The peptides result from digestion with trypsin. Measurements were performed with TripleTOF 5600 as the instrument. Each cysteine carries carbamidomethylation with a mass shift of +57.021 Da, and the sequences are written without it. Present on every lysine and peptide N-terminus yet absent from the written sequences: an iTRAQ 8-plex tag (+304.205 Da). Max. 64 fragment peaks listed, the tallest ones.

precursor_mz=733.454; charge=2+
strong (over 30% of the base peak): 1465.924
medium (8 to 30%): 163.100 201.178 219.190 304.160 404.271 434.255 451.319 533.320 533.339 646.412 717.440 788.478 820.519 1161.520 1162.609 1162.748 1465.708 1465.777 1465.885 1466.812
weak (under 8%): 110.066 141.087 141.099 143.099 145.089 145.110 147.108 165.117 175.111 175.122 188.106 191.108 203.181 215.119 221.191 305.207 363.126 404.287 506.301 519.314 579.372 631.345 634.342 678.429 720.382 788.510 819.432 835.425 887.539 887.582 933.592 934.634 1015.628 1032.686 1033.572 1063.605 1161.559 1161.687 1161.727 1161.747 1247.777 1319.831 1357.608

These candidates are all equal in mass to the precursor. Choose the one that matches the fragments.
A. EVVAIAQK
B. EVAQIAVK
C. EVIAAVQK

Answer: C, EVIAAVQK. Number of matched b and y ions: 8 for A, 6 for B and 12 for C.

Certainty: 0.99
Annotated peaks:
434.255,b1
451.319,y1
533.320,b2
579.372,y2
646.412,b3
717.440,b4
788.478,b5
820.519,y5
887.539,b6
933.592,y6
1015.628,b7
1032.686,y7
1465.924,precursor